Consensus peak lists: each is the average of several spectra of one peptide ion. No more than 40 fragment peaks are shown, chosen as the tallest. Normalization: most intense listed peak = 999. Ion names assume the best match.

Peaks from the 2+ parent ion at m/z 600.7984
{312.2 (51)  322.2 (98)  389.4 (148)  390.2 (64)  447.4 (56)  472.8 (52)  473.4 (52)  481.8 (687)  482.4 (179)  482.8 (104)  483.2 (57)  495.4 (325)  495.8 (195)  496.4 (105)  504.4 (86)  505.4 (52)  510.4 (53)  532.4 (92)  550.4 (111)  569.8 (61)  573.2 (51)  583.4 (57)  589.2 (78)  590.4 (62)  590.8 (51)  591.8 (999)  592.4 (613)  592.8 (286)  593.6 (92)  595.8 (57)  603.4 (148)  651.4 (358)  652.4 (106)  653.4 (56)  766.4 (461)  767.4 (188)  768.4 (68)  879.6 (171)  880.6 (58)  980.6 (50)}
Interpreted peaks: y3 +TLR (389.4), y4 +D (504.4), y5 +F (651.4), y6 +D (766.4), y7 +L (879.6), y8 +T (980.6), b3 +YGT (322.2), b5 +LD (550.4), y9-H2O^2 (510.4), b5-H2O (532.4), precursor-H2O^2 (591.8), y5 iso1 (652.4), y6 iso1 (767.4), y7 iso1 (880.6)
Peptide matches:
  YGTLDFDTLR	99%
Modified residues: none; Monoisotopic mass: 1199.5823 Da; Order not fixed by the main ion series: Y1-G2, T8-R10

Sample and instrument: The sample was taken from Danio rerio. Fragmented by CID. MS2 resolution: low (0.5 m/z tolerance).